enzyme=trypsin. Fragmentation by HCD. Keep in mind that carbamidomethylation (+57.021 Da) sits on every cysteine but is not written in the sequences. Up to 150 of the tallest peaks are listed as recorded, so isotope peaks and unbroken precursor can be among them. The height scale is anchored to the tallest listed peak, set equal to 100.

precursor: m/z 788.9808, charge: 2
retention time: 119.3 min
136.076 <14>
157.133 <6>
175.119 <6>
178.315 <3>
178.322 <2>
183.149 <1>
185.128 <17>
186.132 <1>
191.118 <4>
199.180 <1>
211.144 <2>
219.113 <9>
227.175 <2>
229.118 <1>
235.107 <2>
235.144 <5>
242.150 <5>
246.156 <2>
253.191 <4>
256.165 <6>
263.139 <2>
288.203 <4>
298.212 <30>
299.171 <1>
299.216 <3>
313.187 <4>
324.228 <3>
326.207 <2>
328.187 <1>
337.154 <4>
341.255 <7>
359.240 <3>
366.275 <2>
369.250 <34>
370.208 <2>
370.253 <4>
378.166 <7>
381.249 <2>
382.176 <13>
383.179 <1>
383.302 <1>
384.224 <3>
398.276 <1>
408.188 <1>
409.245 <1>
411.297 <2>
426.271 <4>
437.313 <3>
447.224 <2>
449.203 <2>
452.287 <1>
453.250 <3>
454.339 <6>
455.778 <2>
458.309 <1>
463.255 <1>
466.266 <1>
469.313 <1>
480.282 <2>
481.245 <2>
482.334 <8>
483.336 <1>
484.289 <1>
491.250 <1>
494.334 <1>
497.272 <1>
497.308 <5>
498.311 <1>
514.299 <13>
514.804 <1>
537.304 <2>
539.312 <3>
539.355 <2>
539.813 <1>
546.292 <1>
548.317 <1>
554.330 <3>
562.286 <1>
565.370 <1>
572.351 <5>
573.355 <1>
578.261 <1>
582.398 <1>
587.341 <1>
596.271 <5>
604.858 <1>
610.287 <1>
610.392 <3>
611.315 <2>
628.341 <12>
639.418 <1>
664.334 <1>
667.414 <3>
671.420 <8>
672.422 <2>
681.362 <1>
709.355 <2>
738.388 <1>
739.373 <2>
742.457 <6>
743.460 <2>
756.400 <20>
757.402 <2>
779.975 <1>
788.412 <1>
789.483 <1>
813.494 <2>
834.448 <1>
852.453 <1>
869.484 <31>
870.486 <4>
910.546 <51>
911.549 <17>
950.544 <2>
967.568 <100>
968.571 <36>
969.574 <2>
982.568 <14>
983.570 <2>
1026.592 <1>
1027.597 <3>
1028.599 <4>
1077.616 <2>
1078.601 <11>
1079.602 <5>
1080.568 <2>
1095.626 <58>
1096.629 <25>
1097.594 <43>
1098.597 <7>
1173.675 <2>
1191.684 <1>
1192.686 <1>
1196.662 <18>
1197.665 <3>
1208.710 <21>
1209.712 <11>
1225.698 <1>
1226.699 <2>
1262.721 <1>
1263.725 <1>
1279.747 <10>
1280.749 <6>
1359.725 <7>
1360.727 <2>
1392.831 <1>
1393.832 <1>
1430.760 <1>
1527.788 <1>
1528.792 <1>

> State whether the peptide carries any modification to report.
No reportable modification.

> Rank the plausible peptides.
1. ALLALQGPAAVNVLAR	high

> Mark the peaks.
967.57 (y_10), 1095.63 (y_11), 910.55 (y_9), 968.57 (y_10 M+1), 369.25 (b_4), 298.21 (b_3), 1096.63 (y_11 M+1), 1208.71 (y_12), 185.13 (b_2), 911.55 (y_9 M+1), 1209.71 (y_12 M+1), 1078.60 (y_11-NH3), 1279.75 (y_13), 671.42 (y_6), 482.33 (b_5), 341.26 (a_4), 157.13 (a_2), 1280.75 (y_13 M+1), 454.34 (a_5), 742.46 (y_7), 175.12 (y_1), 572.35 (y_5), 242.15 (internal-LQ), 1079.60 (y_11-NH3 M+1), 370.25 (b_4 M+1), 313.19 (internal-ALQ), 426.27 (internal-LALQ), 359.24 (y_3), 299.22 (b_3 M+1), 384.22 (internal-AVNV), 667.41 (b_7), 610.39 (b_6), 246.16 (y_2), 813.49 (y_8), 411.30 (internal-LLAL), 743.46 (y_7 M+1), 969.57 (y_10 M+2), 950.54 (y_10-NH3), 672.42 (y_6 M+1), 227.18 (internal-LL), 370.21 (internal-ALQG), 455.78 (y_9^2), 1392.83 (y_14), 483.34 (b_5 M+1), 1191.68 (y_12-NH3), 458.31 (y_4), 1262.72 (y_13-NH3), 299.17 (internal-LQG), 604.86 (y_12^2), 484.29 (y_10^2), 573.36 (y_5 M+1), 1393.83 (y_14 M+1), 1263.73 (y_13-NH3 M+1), 582.40 (a_6), 779.98 (parent-H2O^2), 639.42 (a_7), 1192.69 (y_12-NH3 M+1), 548.32 (y_11^2), 186.13 (b_2 M+1), 199.18 (internal-LL-CO)
Another precursor seems to contribute: FAYVDILQNPEIR [z=2] - 219.11 (b_2), 288.20 (y_2), 382.18 (b_3), 481.25 (b_4), 514.30 (y_4), 596.27 (b_5), 628.34 (y_5), 709.36 (b_6), 756.40 (y_6), 869.48 (y_7), 982.57 (y_8), 1097.59 (y_9), 1196.66 (y_10), 1359.73 (y_11), 1430.76 (y_12)